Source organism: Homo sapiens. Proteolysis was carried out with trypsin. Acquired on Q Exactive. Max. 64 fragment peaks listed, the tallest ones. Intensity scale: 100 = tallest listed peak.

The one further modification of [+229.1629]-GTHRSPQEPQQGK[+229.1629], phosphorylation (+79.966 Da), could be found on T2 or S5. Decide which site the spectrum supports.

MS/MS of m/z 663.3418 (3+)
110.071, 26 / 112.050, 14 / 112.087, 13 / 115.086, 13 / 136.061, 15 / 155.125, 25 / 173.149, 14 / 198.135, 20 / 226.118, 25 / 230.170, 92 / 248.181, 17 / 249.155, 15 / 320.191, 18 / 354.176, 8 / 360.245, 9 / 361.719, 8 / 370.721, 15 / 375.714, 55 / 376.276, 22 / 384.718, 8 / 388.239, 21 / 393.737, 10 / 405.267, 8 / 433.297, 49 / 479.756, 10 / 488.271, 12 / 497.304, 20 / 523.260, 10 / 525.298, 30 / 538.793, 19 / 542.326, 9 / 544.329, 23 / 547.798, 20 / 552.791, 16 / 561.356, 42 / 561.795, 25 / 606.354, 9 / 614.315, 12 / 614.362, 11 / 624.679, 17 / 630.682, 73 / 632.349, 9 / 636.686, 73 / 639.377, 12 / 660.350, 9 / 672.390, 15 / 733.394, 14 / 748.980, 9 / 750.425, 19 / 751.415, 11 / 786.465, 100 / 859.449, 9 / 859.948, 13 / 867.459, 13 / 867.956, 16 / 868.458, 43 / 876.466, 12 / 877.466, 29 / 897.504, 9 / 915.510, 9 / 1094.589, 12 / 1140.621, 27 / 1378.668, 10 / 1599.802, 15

Take b2 at 388.239 and b3 at 525.298: this evidence fits S5 and not T2. site: S5 | peptide: [+229.1629]-GTHRS[+79.9663]PQEPQQGK[+229.1629].

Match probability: 0.99
Labelled peaks:
110.071,imm. H
112.087,imm. R-NH3
226.118,int PQ
230.170,intact tag
354.176,int PQQ
360.245,a2
375.714,b5-H3PO4 2+
376.276,y1
388.239,b2
393.737,y5 2+
433.297,y2
488.271,b7-H3PO4 2+
497.304,a3
525.298,b3
544.329,y3-NH3
552.791,b8-H3PO4 2+
561.356,y3
630.682,p-H3PO4 3+
672.390,y4-NH3
750.425,b5-H3PO4
786.465,y5
897.504,y6-H2O
915.510,y6
1140.621,y8